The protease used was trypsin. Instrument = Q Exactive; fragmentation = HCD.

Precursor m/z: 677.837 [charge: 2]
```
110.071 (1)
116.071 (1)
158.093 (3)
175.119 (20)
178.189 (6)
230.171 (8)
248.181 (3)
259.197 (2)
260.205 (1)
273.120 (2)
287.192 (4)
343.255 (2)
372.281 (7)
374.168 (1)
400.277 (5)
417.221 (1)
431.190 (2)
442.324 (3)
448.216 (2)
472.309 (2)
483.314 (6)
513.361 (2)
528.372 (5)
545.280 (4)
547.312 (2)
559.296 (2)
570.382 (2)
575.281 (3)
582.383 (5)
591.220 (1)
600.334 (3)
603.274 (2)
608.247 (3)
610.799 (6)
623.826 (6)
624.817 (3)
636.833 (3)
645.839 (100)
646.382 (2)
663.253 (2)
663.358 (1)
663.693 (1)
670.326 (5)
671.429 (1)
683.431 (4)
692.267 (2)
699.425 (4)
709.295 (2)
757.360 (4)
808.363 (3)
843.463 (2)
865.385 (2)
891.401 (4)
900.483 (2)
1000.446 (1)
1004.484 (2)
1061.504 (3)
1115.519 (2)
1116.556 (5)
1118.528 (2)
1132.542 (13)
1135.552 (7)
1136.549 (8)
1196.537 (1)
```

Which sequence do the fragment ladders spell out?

Taking the precursor at m/z 677.837 with its charge of 2+, we get a neutral mass of 1353.659 Da.

From the C-terminus, the y series, with water plus one proton (19.018) as its origin:
y1 175.119: +156.101 = R
y? 448.216: +273.097 = a gap that could be C(+57.02) + L/I, or S + W
y? 608.247: +160.031 = C(+57.02)
y? 709.295: +101.048 = T
y? 808.363: +99.068 = V
End of the y ladder to MH+: 546.30 = a stretch of undetermined residues

b ions in order from the N-terminus, measured from a proton (1.007):
b1 287.192: +286.185 = G with the terminal +229.16
b2 400.277: +113.085 = L/I
b3 547.312: +147.035 = M(+15.99)
b4 646.382: +99.070 = V

From these steps alone: (+229.16)-GLM(+15.99)VTC(+57.02)<gap 273.097>R. I and L are not distinguished.

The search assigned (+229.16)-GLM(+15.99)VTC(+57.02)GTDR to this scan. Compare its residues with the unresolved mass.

The gap of 273.097 is GTD, calculated 273.096.
Total: 1353.658 Da calculated, 1353.659 Da from the precursor.

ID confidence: confident, 99%
Identified fragments:
175.119 y1
448.216 y4
608.247 y5
709.295 y6
808.363 y7
287.192 b1
400.277 b2
547.312 b3
646.382 b4
158.093 y1-NH3
273.120 y2-NH3
374.168 y3-NH3
431.190 y4-NH3
591.220 y5-NH3
692.267 y6-NH3
891.401 y8-CH4SO
1004.484 y9-CH4SO
483.314 b3-CH4SO
582.383 b4-CH4SO
683.431 b5-CH4SO
843.463 b6-CH4SO
900.483 b7-CH4SO
1116.556 b9-CH4SO
259.197 a1
372.281 a2
645.839 prec-CH4SO²⁺
230.171 tag ion